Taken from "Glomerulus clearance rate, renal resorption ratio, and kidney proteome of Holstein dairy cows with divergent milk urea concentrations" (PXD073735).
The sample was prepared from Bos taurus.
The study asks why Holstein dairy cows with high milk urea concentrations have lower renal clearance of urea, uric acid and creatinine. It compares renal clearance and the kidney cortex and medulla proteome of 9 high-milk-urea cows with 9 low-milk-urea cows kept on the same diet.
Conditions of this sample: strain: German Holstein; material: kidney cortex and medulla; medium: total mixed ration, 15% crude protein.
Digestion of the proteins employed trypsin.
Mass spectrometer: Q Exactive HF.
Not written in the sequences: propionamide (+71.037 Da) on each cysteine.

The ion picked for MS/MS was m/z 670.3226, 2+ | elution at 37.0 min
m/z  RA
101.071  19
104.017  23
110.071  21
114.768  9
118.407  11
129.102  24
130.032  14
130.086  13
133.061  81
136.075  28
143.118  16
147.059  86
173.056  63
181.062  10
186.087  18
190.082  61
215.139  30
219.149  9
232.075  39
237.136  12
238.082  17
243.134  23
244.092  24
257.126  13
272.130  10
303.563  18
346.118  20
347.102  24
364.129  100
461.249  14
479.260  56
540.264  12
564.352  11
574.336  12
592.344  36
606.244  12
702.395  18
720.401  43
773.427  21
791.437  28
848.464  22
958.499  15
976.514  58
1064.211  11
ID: EIVHLQAGQCGN 50%; or EIVHIQAGQCGN 50%
Observed mass: 1338.631 Da
Fragment assignments (best match): imm(Q) 101.07 | imm(H) 110.07 | y1 133.06 | y2-NH3 173.06 | internal-GQ 186.09 | y2 190.08 | a2 215.14 | internal-CG 232.08 | internal-VH 237.14 | b2 243.13 | internal-QAG 257.13 | y3-H2O 346.12 | y3-NH3 347.10 | y3 364.13 | b4-H2O 461.25 | b4 479.26 | a5 564.35 | b5-H2O 574.34 | b5 592.34 | b6-H2O 702.40 | b6 720.40 | b7-H2O 773.43 | b7 791.44 | b8 848.46 | b9-H2O 958.50 | b9 976.51